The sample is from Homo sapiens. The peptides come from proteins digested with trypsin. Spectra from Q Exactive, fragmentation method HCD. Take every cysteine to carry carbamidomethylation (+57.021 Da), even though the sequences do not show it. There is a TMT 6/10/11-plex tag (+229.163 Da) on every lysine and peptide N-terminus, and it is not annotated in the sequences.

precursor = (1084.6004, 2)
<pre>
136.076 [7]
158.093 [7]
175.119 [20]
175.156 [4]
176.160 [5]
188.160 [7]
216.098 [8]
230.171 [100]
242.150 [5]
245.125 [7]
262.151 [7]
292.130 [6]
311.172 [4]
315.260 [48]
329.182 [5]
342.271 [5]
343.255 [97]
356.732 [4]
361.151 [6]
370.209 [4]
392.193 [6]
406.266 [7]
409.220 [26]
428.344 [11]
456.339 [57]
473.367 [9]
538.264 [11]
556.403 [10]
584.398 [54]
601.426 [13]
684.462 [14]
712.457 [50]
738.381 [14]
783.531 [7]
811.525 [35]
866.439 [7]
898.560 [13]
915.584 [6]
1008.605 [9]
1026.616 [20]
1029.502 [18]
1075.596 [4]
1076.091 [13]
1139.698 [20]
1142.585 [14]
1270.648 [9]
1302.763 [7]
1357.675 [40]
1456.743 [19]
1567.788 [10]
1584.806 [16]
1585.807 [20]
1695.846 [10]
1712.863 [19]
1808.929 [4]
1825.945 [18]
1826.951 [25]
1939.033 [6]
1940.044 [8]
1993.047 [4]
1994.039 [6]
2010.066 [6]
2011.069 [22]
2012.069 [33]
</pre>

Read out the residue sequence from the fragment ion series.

From precursor m/z 1084.6004 and charge 2+, the neutral mass comes to 2167.186 Da.

y-ion ladder, read starting at the C-terminus, from H2O plus a proton (19.018):
y1 175.119: +156.101 = R
y2 262.151: +87.032 = S
y3 409.220: +147.069 = F
y4 538.264: +129.044 = E
y6 738.381: +200.117 = a gap that may be L/I + S, or T + V (this step gives no order)
y7 866.439: +128.058 = Q
y8 1029.502: +163.063 = Y
y9 1142.585: +113.083 = L/I
y10 1270.648: +128.063 = Q
y11 1357.675: +87.027 = S
y12 1456.743: +99.068 = V
y13 1584.806: +128.063 = Q
y14 1712.863: +128.057 = Q
y15 1825.945: +113.082 = L/I
End of the y ladder to MH+: 342.25 = L/I with the terminal +229.16

b series, reading in from the N-terminus, initial value a proton (1.007):
b1 343.255: +342.248 = L/I with the terminal +229.16
b2 456.339: +113.084 = L/I
b3 584.398: +128.059 = Q
b4 712.457: +128.059 = Q
b5 811.525: +99.068 = V
b6 898.560: +87.035 = S
b7 1026.616: +128.056 = Q
b8 1139.698: +113.082 = L/I
b9 1302.763: +163.065 = Y

These singly charged ions give only part of the sequence: LLQQVSQLYQ<200.117>EFSR. Read L as L or I.

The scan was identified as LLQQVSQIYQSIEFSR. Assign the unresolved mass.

200.117: SI, 200.116 by calculation
Calculated mass 2167.184 Da; observed 2167.186 Da.

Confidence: high
Assignments:
136.076	immonium Y
158.093	y_1-NH3
175.119	y_1
216.098	int(SQ)
230.171	whole tag
242.150	int(LQ)
245.125	y_2-NH3
262.151	y_2
292.130	int(YQ)
311.172	int(SQI-H2O)
315.260	a_1
329.182	int(SQI)
343.255	b_1
370.209	int(LQQ)
392.193	y_3-NH3
409.220	y_3
428.344	a_2
456.339	b_2
538.264	y_4
556.403	a_3
584.398	b_3
684.462	a_4
712.457	b_4
738.381	y_6
783.531	a_5
811.525	b_5
866.439	y_7
898.560	b_6
1008.605	b_7-H2O
1026.616	b_7
1029.502	y_8
1075.596	precursor-H2O++
1076.091	precursor-NH3++
1139.698	b_8
1142.585	y_9
1270.648	y_10
1302.763	b_9
1357.675	y_11
1456.743	y_12
1567.788	y_13-NH3
1584.806	y_13
1585.807	y_13 isotope
1695.846	y_14-NH3
1712.863	y_14
1808.929	y_15-NH3
1825.945	y_15
1826.951	y_15 isotope